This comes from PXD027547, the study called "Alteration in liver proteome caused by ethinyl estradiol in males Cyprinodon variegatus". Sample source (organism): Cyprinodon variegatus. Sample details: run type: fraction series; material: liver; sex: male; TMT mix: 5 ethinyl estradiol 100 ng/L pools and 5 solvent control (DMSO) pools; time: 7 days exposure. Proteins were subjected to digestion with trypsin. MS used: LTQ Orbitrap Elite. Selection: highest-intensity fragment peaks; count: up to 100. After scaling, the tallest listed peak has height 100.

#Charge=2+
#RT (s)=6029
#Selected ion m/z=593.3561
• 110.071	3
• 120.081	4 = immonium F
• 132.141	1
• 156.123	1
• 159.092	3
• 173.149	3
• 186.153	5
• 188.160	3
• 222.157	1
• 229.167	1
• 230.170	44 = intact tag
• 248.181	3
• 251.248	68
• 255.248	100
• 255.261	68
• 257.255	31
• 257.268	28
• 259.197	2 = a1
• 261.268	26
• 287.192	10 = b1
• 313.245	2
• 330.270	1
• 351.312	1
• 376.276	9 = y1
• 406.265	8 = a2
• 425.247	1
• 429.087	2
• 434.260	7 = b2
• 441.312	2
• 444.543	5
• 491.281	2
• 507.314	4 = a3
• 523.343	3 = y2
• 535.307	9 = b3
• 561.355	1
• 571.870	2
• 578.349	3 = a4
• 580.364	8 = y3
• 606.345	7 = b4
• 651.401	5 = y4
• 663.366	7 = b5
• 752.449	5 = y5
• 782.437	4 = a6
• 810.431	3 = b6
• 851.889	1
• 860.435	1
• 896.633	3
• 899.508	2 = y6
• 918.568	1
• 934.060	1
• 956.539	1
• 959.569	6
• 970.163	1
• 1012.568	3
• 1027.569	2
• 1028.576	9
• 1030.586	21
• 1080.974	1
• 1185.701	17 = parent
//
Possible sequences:
1. (tmt)-GFTAGFK(tmt) (0.99)
Modified residues: a TMT 6/10/11-plex tag on the N-terminus and a TMT 6/10/11-plex tag on K7 | Calculated monoisotopic mass: 1184.6959 Da | Bond coverage: 6 of 6 | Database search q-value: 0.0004 | From protein: 5-oxoprolinase, ATP-hydrolysing (A0A3Q2DXQ3) | Organism: Cyprinodon variegatus | Order not fixed by the main ion series: none